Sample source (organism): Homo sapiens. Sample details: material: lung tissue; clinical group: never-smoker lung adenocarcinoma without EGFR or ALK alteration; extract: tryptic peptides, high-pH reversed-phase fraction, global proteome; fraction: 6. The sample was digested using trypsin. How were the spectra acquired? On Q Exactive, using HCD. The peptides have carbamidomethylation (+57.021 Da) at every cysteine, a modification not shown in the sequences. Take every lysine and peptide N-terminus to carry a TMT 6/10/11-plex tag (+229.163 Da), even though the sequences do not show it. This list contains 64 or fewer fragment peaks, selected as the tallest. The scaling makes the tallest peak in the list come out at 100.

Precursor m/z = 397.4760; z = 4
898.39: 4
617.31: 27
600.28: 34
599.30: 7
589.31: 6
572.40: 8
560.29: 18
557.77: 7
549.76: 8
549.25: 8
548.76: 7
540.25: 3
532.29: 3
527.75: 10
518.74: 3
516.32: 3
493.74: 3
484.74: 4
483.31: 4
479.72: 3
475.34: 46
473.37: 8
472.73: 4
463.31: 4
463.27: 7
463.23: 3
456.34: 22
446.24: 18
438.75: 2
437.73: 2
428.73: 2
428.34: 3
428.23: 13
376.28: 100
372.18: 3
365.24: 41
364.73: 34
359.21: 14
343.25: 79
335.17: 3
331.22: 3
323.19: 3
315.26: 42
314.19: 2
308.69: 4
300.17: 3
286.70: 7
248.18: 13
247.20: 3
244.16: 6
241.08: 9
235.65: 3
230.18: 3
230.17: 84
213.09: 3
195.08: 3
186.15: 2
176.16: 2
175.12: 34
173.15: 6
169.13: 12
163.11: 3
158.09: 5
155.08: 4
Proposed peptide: LLQEEEERRR (99%)
Chemical formula: C63[13C]4H116N21[15N]O22; Error: +0.6 ppm; Matched intensity: 37%; Bonds covered: 7 of 9; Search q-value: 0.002; Protein match: Differentially expressed in FDCP 6 homolog (DEF6, Q9H4E7); Residues: 377-386; Organism: Homo sapiens; Precursor neutral mass: 1585.875 Da; Order taken from the database: Q3-E4
Assignments:
158.09 → y1-NH3
163.11 → y3 3+
175.12 → y1
230.17 → intact tag
235.65 → y3-NH3 2+
244.16 → y3 2+
300.17 → y4-NH3 2+
308.69 → y4 2+
314.19 → y2-NH3
315.26 → a1
331.22 → y2
343.25 → b1
428.34 → a2
428.73 → y6-H2O 2+
437.73 → y6 2+
456.34 → b2
493.74 → y7-NH3 2+
557.77 → y8-NH3 2+